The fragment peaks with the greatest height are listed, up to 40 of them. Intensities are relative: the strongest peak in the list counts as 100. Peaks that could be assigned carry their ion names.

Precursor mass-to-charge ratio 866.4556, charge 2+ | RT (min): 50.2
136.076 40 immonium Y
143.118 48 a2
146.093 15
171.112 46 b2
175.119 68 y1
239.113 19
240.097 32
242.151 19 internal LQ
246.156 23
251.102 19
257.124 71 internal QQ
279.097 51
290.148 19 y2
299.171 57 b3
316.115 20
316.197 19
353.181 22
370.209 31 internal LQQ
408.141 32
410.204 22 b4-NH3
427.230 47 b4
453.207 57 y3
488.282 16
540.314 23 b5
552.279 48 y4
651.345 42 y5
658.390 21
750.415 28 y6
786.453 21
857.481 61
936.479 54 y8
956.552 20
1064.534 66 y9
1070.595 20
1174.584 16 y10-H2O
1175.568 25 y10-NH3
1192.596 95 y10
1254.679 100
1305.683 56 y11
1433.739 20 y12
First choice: GLQQIQQADVVVYDR [high]
PTMs: none; Mass error: +0.9 ppm; Share of listed intensity explained: 66%; Backbone bonds with an ion: 12 of 14; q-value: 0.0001; Source protein: Siroheme synthase (cysG, P0AEA9); Protein's organism: Escherichia coli; Observed mass: 1730.897 Da
Likely also present: YDEAPSNVAQAVIEAR/2 at m/z 866.92, with y2 246.156, b2 279.097, b3 408.141, y4 488.282, y6 658.390, y7 786.453, y8 857.481, y9 956.552, y10 1070.595, y12 1254.679

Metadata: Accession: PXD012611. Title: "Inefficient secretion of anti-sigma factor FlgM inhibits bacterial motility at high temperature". Species sampled: Escherichia coli. SLS lysis with heat and sonication, reduction, alkylation, trypsin digestion, C18 cleanup; pooled peptides split into 6 high-pH fractions for library; nanoLC C18 on Q Exactive Plus, DDA top10 for library, DIA 19 windows for samples. Sample details: run type: fraction series; material: cells; pool: peptides of all growth temperatures (37°C and 42°C); extract: high pH reversed-phase peptide fraction. Enzyme used for proteolysis: trypsin.